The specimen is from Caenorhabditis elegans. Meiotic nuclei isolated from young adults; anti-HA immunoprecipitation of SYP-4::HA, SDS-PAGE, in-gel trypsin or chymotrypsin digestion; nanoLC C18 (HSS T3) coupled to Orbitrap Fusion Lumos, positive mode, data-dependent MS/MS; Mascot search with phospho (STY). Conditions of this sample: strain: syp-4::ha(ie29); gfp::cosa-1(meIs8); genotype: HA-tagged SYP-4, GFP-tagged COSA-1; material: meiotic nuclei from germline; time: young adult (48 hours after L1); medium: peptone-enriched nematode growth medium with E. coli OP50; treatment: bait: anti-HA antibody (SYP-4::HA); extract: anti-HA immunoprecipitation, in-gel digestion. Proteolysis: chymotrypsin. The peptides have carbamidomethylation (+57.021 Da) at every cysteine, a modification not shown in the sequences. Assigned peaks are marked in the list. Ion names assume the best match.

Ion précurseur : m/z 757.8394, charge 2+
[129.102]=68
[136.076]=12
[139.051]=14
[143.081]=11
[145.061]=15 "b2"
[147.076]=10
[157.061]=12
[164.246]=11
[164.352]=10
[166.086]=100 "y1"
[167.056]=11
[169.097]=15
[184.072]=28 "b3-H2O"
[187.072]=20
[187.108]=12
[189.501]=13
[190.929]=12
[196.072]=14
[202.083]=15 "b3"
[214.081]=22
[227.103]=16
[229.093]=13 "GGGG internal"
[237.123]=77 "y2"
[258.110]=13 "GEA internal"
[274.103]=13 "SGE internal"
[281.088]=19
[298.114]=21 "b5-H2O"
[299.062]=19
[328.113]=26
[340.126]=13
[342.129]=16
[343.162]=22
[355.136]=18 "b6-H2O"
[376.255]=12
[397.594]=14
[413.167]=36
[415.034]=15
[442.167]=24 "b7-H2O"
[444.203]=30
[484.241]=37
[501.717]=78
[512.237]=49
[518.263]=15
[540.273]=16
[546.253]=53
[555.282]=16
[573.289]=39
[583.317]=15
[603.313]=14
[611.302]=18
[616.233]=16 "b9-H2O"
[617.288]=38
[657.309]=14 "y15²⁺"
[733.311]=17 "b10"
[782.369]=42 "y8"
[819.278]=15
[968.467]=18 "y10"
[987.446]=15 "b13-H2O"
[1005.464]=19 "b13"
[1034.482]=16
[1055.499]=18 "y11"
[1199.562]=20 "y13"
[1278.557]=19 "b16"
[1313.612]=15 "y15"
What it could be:
1. GSGGGGSSSVKGSSGEAF, probability 0.99
Molecular formula: C60H95N19O27
Intensity explained: 37%
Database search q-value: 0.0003
Neutral mass: 1513.664 Da
Residues the ladder does not order: G1-S2, G6-S7, S9-V10, K11-S13, S14-E16